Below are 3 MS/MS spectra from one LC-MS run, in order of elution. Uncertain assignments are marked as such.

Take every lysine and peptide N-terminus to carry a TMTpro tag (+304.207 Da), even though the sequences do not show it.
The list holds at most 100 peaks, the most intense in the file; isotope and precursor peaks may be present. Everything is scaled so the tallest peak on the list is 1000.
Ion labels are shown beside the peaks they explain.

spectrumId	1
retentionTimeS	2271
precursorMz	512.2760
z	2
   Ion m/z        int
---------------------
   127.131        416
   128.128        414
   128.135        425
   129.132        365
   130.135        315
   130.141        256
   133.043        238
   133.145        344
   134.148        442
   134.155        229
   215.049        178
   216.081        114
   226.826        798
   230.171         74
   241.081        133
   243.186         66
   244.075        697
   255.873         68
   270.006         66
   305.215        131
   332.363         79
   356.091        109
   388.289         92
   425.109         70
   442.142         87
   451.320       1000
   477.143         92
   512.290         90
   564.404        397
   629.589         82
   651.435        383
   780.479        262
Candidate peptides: no reliable match
Observed mass: 1022.537 Da

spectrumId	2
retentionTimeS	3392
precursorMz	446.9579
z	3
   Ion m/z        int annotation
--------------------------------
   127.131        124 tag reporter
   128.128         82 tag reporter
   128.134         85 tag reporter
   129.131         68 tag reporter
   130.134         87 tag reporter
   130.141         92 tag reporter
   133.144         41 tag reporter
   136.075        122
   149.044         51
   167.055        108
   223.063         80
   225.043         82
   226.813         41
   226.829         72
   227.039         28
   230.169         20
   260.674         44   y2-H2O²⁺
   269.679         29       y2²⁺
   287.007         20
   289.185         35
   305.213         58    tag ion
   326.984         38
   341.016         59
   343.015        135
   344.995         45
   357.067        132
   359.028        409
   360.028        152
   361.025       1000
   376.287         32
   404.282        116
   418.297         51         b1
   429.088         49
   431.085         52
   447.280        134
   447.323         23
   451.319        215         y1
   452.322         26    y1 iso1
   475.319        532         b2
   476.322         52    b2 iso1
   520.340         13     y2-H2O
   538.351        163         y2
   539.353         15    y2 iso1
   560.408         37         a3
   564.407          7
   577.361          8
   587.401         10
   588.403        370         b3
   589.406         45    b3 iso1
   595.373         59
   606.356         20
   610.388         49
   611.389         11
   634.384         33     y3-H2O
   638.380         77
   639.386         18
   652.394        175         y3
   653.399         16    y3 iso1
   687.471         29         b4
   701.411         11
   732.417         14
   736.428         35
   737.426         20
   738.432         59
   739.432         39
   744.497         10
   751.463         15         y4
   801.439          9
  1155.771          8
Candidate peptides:
1) LGLVNSK (45%)
2) LGLNVSK (10%)
Observed mass: 1337.852 Da

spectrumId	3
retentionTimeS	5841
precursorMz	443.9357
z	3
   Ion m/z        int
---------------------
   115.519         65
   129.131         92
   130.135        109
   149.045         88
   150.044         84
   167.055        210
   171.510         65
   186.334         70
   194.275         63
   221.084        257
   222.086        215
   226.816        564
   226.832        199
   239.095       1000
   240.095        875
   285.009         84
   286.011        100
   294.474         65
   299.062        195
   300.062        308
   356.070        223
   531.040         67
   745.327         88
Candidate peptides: unassigned
Observed mass: 1328.785 Da

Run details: The sample analysed here came from Bdellovibrio bacteriovorus HD100. Sample conditions: strain: HD100 and K-12 MG1655; material: cell pellet; genotype: wild type; medium: Ca/HEPES buffer. The proteins had been digested by trypsin. The peptides were measured on Orbitrap Fusion Lumos.